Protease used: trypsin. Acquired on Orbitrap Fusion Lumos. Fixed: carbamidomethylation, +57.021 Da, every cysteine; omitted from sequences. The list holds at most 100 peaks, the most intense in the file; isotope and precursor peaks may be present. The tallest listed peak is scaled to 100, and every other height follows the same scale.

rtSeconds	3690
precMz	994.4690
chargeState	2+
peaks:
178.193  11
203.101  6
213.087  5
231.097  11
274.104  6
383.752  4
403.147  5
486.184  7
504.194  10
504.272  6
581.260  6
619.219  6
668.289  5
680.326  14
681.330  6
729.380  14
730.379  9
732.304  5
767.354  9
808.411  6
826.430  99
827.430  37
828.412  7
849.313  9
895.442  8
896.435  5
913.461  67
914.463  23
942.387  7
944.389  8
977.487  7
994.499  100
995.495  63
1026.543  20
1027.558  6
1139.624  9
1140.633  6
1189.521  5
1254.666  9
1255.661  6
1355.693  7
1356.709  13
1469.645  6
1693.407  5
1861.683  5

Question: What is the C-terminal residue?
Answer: Lysine, i.e. K.

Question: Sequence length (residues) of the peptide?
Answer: 18 residues.

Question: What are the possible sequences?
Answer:
1. TESGEETDLISPPQEEVK 99%

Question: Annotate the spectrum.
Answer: 826.430: y7, 913.461: y8, 827.430: y7+i, 914.463: y8+i, 1026.543: y9, 680.326: int. PPQEEV, 729.380: y6, 231.097: b2, 504.194: b5, 849.313: b8, 730.379: y6+i, 1139.624: y10, 1254.666: y11, 944.389: b9-H2O, 895.442: y8-H2O, 1355.693: y12, 486.184: b5-H2O, 1255.661: y11+i, 808.411: y7-H2O, 581.260: int. PPQEE, 1140.633: y10+i, 274.104: int. ESG, 203.101: a2, 504.272: y4, 681.330: int. PPQEEV+i, 403.147: int. ESGE, 213.087: b2-H2O

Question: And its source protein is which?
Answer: Trans-Golgi network integral membrane protein 2 (TGOLN2, O43493), residues 296 to 313.